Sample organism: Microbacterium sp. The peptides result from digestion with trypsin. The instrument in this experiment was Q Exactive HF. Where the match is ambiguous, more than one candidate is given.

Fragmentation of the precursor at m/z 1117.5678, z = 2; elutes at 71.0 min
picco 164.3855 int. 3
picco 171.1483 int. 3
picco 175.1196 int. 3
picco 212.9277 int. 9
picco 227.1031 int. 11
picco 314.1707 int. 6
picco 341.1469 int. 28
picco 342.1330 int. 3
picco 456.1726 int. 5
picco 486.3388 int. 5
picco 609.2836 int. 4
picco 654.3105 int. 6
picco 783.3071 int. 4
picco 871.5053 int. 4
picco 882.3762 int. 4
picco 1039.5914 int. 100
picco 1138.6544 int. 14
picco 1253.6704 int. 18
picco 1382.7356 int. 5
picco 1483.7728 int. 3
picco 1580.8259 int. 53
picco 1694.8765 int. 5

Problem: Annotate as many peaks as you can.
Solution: y1 +R = 175.1196, y4 +LVV = 486.3388, y9 = 871.5053, y11 +PA = 1039.5914, y12 +V = 1138.6544, y13 +D = 1253.6704, y14 +E = 1382.7356, y15 +T = 1483.7728, y16 +P = 1580.8259, y17 +N = 1694.8765, b3 +VVD = 314.1707, b6 +PEN = 654.3105, a2 = 171.1483, internal-PE = 227.1031, internal-PEN = 341.1469, internal-DPEN = 456.1726

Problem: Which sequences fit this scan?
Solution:
1. VVDPENPTEDVPAGAAGELVVR	0.99

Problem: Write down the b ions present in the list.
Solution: b3 and b6.

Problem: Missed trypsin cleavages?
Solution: No.

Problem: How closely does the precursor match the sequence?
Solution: The theoretical value, m/z 1117.5686, yields a relative error of -0.7 ppm.